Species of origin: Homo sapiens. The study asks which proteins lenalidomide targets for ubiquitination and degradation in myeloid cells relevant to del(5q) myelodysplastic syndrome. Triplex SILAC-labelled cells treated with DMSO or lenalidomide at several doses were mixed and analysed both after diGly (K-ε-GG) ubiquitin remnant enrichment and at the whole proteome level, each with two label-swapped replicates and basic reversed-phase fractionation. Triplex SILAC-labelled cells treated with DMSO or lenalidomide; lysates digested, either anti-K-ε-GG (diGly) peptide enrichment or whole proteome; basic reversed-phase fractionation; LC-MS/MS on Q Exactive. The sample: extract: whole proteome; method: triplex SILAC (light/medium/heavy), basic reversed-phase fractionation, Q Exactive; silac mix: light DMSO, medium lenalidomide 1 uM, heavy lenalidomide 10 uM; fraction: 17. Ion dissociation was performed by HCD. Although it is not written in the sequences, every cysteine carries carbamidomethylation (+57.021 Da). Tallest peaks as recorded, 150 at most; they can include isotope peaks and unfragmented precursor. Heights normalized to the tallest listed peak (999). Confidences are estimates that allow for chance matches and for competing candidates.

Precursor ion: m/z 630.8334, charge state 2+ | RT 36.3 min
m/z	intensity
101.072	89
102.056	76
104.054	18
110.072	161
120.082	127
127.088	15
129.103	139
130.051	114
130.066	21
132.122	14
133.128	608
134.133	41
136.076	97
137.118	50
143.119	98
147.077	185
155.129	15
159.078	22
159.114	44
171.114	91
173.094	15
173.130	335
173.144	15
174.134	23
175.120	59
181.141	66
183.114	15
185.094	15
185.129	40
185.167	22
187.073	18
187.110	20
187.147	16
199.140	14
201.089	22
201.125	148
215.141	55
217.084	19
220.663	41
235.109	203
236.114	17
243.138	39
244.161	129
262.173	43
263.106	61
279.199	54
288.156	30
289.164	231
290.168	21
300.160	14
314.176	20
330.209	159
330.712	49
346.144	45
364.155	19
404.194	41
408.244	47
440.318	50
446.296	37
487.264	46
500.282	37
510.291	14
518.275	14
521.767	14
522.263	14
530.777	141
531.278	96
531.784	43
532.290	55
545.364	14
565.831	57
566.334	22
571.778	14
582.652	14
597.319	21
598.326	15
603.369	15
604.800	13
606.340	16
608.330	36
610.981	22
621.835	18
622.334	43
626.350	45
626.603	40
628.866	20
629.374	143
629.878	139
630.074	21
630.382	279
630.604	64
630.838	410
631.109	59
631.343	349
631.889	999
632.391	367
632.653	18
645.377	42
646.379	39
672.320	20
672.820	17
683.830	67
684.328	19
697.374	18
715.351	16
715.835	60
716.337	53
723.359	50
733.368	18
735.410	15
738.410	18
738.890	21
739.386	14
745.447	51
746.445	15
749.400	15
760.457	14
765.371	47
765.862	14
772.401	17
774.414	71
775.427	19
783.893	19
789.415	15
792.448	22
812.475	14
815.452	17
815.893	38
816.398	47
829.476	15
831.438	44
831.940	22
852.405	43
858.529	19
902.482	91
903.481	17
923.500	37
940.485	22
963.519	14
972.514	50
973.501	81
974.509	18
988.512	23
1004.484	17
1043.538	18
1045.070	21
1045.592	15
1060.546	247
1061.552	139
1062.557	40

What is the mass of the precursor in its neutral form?
1259.652 Da, found by subtracting 1.00728 from the m/z and multiplying the difference by 2.

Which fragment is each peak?
y1	175.120
y2	289.164
y3	404.194
y4	532.290
y5	645.377
y6	774.414
y7	902.482
y8	973.501
y8++	487.264
y9	1060.546
y9++	530.777
b2	201.125
b3	288.156
b9	972.514
y9-NH3	1043.538
y9-H2O++	521.767
b2-H2O	183.114
a2	173.130
parent-H2O++	621.835
parent-NH3++	622.334
parent++	630.838
Q immonium	101.072
E immonium	102.056
a2 13C	174.134
y2 13C	290.168
y9++ 13C	531.278
y9++ 13C2	531.784
parent++ 13C	631.343
y7 13C	903.481
y8 13C	974.509
y9 13C	1061.552
y9 13C2	1062.557

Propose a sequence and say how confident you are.
  TVSAQELKDNR: 99%

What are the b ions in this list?
b2, b3 and b9.